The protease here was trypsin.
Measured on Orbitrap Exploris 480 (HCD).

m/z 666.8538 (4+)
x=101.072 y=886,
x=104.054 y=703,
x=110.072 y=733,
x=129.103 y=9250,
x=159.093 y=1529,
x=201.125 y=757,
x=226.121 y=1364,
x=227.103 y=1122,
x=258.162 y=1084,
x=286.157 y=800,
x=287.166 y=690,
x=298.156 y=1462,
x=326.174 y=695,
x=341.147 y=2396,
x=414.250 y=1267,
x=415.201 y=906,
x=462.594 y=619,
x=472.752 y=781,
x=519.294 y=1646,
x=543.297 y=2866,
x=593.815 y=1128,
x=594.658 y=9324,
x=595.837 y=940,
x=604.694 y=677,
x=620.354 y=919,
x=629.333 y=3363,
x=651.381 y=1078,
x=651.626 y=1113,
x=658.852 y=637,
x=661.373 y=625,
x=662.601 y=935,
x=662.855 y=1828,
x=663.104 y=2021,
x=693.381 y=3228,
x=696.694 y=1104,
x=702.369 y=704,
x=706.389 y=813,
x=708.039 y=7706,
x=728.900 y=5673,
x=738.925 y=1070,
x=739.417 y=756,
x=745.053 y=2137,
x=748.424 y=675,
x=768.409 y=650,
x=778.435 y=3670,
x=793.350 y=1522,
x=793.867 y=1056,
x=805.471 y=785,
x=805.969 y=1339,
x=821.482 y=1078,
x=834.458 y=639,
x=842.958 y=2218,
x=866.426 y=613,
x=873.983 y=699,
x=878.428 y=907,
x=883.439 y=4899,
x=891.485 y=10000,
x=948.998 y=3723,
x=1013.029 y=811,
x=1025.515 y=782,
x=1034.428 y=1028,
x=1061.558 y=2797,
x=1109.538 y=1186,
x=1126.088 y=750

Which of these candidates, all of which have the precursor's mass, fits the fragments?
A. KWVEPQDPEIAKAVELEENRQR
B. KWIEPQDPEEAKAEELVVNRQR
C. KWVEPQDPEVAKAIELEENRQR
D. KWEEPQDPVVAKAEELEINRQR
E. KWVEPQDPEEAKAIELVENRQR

C
Count the b and y ions that match: 18 for A, 1 for B, 22 for C, 9 for D and 17 for E.

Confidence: high
Peak assignments:
m/z 101.072: Imm-Q
m/z 159.093: Imm-W
m/z 226.121: int. PQ
m/z 227.103: int. EP
m/z 258.162: int. WV-CO
m/z 286.157: int. WV
m/z 287.166: y4++
m/z 298.156: b2-NH3+
m/z 326.174: int. VEP
m/z 341.147: int. PQD
m/z 414.250: b3+
m/z 415.201: int. WVE
m/z 462.594: y11+++
m/z 472.752: y7++
m/z 519.294: y13+++
m/z 543.297: b4+
m/z 593.815: y9++
m/z 594.658: y15+++
m/z 629.333: y10++
m/z 662.601: parent-NH3++++
m/z 662.855: parent-NH3++++ iso1
m/z 663.104: parent-NH3++++ iso2
m/z 693.381: y11++
m/z 702.369: y5+
m/z 708.039: y18+++
m/z 728.900: y12++
m/z 768.409: b6+
m/z 778.435: y13++
m/z 842.958: y14++
m/z 883.439: b7+
m/z 891.485: y15++
m/z 948.998: y16++
m/z 1013.029: y17++
m/z 1061.558: y18++
m/z 1109.538: b9+